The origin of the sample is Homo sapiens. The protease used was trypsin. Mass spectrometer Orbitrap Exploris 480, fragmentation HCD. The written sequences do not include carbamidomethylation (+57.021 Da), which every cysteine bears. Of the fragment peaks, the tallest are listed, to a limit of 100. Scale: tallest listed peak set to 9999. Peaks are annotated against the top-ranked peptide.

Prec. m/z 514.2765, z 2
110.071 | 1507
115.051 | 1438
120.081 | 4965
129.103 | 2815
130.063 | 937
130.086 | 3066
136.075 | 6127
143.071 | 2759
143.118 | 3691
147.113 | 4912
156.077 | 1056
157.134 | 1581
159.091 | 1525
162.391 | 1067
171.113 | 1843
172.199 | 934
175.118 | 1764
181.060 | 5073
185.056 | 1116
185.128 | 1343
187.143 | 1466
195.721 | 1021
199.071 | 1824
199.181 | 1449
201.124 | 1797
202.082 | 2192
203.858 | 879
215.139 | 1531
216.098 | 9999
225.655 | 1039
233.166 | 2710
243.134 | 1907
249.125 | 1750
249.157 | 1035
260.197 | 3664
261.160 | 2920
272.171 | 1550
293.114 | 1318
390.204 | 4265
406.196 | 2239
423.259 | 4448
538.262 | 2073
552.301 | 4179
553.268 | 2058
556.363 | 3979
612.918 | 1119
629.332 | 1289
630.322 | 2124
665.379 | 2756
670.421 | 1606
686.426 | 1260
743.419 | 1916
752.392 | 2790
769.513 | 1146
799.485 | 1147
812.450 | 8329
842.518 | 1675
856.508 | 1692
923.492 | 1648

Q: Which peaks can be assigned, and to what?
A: 147.113 -> y_1, 260.197 -> y_2, 423.259 -> y_3, 552.301 -> y_4, 665.379 -> y_5, 812.450 -> y_6, 216.098 -> b_2, 129.103 -> y_1-H2O, 130.086 -> y_1-NH3, 923.492 -> y_7-NH3, 199.071 -> b_2-NH3, 390.204 -> int FLE, 406.196 -> int LEY, 553.268 -> int FLEY, 120.081 -> imm(F), 136.075 -> imm(Y)

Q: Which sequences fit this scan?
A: SQFLEYLK (very strong)

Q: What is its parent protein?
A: Flavin-containing monooxygenase 1 (FMO1, Q01740), residues 85 to 92.

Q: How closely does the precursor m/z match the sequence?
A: Calculated m/z 514.2766 implies an error of -0.1 ppm.

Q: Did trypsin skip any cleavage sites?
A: None.